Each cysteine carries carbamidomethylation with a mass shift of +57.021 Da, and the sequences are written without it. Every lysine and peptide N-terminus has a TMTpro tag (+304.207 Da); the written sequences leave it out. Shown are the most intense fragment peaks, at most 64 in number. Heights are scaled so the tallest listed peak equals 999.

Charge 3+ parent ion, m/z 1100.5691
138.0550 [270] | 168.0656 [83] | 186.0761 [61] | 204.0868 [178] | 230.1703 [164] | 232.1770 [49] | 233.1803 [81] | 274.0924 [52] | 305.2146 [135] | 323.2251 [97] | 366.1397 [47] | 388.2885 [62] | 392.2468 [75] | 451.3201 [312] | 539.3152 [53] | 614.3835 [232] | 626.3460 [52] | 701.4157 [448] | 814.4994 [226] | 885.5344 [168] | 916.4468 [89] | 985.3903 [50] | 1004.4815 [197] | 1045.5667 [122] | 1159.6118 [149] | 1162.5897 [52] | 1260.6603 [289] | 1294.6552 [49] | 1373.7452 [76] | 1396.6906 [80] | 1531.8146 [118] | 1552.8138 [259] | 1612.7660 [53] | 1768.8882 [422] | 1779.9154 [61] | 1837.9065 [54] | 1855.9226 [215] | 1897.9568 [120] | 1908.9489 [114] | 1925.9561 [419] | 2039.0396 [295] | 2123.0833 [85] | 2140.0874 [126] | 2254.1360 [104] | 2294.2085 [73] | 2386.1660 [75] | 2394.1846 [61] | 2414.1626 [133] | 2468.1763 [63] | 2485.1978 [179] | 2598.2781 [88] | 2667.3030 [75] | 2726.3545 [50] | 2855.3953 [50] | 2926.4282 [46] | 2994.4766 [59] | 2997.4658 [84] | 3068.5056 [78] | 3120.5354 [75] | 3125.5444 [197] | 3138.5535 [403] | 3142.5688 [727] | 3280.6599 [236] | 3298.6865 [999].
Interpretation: SFSTYDKDTDSAITNCALSYK, 99%
Monoisotopic mass: 3298.6849 Da
Explained intensity: 36%
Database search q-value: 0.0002
Assignments: y1 = 451.3201, y2 = 614.3835, y3 = 701.4157, y4 = 814.4994, y5 = 885.5344, y6 = 1045.5667, y7 = 1159.6118, y8 = 1260.6603, y9 = 1373.7452, y11 = 1531.8146, b1 = 392.2468, b2 = 539.3152, b3 = 626.3460, b8 = 1552.8138, b10 = 1768.8882, b11 = 1855.9226, b11-H2O = 1837.9065, b12-H2O = 1908.9489, b14-H2O = 2123.0833, b17-H2O = 2468.1763, intact tag = 305.2146

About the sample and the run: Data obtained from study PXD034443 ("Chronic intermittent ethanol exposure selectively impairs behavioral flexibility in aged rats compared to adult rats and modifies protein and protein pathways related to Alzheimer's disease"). The analysed material came from Rattus norvegicus. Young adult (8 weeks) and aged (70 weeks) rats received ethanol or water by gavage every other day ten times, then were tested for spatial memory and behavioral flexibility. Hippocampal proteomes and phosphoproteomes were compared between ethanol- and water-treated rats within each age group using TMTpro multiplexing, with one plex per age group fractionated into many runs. Sample details: material: hippocampus; time: young adult (8 weeks old at start); tmt mix: ethanol gavage and water gavage rats; fraction: 6. The proteins had been digested by trypsin. Data acquired on Q Exactive HF.